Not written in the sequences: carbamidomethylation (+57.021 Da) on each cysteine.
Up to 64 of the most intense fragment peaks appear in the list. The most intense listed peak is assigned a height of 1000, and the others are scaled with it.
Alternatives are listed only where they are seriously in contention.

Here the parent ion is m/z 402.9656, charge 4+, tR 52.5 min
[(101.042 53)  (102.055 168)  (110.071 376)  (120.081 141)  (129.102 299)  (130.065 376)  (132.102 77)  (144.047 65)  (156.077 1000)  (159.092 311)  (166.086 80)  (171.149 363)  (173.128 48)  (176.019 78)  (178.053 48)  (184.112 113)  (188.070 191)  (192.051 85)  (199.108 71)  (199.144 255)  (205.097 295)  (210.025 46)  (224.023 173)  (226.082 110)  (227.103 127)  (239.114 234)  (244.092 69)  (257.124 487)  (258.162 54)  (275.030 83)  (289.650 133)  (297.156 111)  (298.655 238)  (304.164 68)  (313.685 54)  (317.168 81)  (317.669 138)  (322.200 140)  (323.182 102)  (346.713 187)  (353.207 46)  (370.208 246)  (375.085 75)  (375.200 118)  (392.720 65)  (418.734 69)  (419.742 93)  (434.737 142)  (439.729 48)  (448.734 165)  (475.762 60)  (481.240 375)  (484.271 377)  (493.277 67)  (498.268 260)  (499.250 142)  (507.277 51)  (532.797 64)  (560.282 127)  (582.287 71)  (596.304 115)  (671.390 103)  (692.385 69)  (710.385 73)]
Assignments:
  156.077 y1 +H
  257.124 y2 +T
  370.208 y3 +I
  499.250 y4 +E
  596.304 y5 +P
  298.655 y5++
  244.092 b2 +EN
  507.277 b8++
  239.114 y2-H2O
  481.240 y4-H2O
  289.650 y5-H2O++
  226.082 b2-H2O
  582.287 b5-H2O
  710.385 b6-H2O
  448.734 b7-H2O++
  498.268 b8-H2O++
  102.055 a1
  199.108 internal-PE-CO
  227.103 internal-PE
  110.071 immonium H
  159.092 immonium W
Ranked matches:
- ENVKEKWVPEITH - 99%
Mods: none
Theoretical neutral mass: 1607.8308 Da
Mass error: +1.6 ppm
Explained intensity: 48%
Organism: Homo sapiens
Measured neutral mass: 1607.833 Da
Termini: one end was not made by the enzyme
Order not shown by the fragments: E1-N2, V3-V8

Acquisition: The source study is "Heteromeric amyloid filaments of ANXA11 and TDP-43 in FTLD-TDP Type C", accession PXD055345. Species: Homo sapiens. Protease: chymotrypsin. The mass spectrometer used was Q Exactive Plus, with HCD as the fragmentation method.